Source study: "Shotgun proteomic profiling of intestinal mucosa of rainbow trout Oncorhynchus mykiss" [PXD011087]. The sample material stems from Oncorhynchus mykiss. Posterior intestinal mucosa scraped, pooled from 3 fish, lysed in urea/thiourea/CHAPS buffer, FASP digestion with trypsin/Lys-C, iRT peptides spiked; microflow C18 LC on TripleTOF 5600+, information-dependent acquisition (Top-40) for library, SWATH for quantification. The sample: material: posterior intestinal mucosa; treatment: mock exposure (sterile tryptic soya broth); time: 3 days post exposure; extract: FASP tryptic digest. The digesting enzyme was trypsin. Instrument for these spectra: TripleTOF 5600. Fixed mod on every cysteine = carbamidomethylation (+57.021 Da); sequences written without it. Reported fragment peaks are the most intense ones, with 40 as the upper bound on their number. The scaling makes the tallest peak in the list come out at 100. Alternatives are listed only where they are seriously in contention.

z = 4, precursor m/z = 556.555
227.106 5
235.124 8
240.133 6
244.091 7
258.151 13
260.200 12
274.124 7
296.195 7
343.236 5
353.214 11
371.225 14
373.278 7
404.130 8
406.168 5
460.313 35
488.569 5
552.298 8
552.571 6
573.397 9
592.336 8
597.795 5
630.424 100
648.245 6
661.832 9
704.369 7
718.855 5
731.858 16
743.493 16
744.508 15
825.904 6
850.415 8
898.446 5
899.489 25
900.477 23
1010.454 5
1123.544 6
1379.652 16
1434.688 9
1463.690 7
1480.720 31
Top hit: LCDQMKPHIAQGTIGISLIK, probability 99%
PTMs: only the fixed ones; Elemental formula: C97H167N27O28S2; Explained intensity: 61%; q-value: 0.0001; Order taken from the database: L1-C2, D3-M5, K6-H8, I19-K20
Peak annotations: y2 260.200; y3 373.278; y4 460.313; y5 573.397; y6 630.424; y7 743.493; b2 274.124; b5 648.245; b8 1010.454; b9 1123.544; b10++ 597.795; b11++ 661.832; b12 1379.652; b13 1480.720; b15++ 825.904; b13-NH3 1463.690; b13-H2O++ 731.858; precursor-NH3++++ 552.298; internal-DQ 244.091